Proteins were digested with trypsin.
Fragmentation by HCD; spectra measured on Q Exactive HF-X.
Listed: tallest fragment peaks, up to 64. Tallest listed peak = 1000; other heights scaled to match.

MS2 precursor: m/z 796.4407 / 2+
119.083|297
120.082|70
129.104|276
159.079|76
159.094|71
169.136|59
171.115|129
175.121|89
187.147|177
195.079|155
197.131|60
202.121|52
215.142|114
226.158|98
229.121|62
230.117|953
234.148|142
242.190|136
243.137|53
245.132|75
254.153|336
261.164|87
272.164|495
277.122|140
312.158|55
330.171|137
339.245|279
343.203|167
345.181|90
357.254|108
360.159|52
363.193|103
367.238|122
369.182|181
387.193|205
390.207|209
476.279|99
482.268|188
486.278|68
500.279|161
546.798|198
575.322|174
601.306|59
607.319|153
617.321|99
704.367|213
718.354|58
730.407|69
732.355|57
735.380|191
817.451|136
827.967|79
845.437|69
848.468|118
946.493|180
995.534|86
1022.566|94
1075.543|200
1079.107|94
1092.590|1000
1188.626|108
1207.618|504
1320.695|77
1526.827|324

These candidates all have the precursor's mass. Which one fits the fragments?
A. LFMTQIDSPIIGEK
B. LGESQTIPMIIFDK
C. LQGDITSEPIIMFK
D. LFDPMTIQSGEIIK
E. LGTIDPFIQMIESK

E.

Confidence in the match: 90%
Assigned peaks:
234.15 → y2
363.19 → y3
476.28 → y4
607.32 → y5
735.38 → y6
848.47 → y7
995.53 → y8
1092.59 → y9
546.80 → y9^2
1207.62 → y10
1320.70 → y11
171.12 → b2
272.16 → b3
500.28 → b5
129.10 → y1-18
345.18 → y3-18
718.35 → y6-17
254.15 → b3-18
367.24 → b4-18
482.27 → b5-18
159.08 → internal GT
187.15 → internal TI-28
197.13 → internal TI-18
215.14 → internal TI
229.12 → internal ID
243.14 → internal IE
245.13 → internal PF
261.16 → internal FI
312.16 → internal TID-18
330.17 → internal TID
360.16 → internal DPF
387.19 → internal GTID
486.28 → internal PFIQ
617.32 → internal PFIQM
730.41 → internal PFIQMI
120.08 → imm F